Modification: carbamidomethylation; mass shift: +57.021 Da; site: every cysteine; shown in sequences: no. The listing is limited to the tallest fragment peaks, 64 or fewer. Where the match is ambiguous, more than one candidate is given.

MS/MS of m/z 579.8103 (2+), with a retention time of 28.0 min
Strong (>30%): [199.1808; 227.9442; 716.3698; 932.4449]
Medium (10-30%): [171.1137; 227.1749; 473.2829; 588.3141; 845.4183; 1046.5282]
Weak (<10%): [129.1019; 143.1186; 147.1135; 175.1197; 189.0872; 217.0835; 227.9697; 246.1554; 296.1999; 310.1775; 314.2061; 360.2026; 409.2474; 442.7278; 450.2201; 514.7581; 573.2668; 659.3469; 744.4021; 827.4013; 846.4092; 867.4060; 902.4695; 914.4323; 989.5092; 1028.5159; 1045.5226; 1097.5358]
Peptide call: LLSEGADINAR
Match confidence: secure, 99%
Chemical formula: C48H83N15O18
Theoretical neutral mass: 1157.6041 Da
Mass error: +1.7 ppm
Cleavages seen: 10 of 10
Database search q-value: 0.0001
Residues the ladder does not order: none
Fragment annotation: y9 932.4449, a2 199.1808, y7 716.3698, y4 473.2829, y8 845.4183, b2 227.1749, y5 588.3141, internal SE 217.0835, y10 1045.5226, y10-NH3^2+ 514.7581, y6 659.3469, internal SE-CO 189.0872, y3 360.2026, y2 246.1554, b3 314.2061, y10-NH3 1028.5159, y9-H2O 914.4323, y1 175.1197, y8-H2O 827.4013, b3-H2O 296.1999

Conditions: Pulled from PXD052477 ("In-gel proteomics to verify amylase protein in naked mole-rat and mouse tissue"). The study covers Mus musculus and Heterocephalus glaber. The proteins had been digested by trypsin. Spectra were acquired by HCD fragmentation; the instrument was Orbitrap Exploris 480.